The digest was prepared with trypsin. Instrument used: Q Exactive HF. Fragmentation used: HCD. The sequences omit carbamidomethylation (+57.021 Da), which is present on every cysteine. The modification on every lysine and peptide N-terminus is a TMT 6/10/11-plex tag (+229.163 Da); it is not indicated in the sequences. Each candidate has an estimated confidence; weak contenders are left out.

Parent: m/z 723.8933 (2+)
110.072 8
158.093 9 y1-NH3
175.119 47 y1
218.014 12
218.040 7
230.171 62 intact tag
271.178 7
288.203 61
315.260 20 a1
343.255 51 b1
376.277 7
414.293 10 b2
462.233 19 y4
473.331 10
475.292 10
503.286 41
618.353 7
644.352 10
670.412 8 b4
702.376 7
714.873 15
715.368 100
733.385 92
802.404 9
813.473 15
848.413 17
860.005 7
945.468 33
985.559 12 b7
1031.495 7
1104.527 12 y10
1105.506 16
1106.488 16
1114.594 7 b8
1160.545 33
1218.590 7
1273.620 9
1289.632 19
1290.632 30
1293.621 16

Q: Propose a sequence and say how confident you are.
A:
1. LAQQISDEASR 0.99

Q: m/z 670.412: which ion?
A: For m/z 670.412, the assignment is b4: the first 4 residues (LAQQ), charge 1+.